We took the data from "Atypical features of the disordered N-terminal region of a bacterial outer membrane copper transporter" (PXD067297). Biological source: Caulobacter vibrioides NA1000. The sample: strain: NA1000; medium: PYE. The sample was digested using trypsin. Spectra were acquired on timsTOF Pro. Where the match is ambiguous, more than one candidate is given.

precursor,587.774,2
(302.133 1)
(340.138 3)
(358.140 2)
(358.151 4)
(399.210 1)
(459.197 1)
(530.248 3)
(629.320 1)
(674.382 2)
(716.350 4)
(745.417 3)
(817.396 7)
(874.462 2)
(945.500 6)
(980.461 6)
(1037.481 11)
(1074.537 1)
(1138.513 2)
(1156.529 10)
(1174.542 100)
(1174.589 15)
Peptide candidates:
1. HGYTSVMSHR | 99%
Modified residues: none | Elemental formula: C49H75N17O15S | Share of listed intensity explained: 76% | From protein: Enolase (eno, B8GW68) | Taxon: Caulobacter vibrioides | Order taken from the database: S8-R10
Ion assignments:
- b3-H2O, 340.138
- b3, 358.151
- y3, 399.210
- b4, 459.197
- y4, 530.248
- y5, 629.320
- y6, 716.350
- y7, 817.396
- y8, 980.461
- y9, 1037.481
- p, 1174.542
Likely interfering peptide: TEAEAEELRK/2 at m/z 588.30, with b3 302.133, y5 674.382, y6 745.417, y7 874.462, y8 945.500, y9 1074.537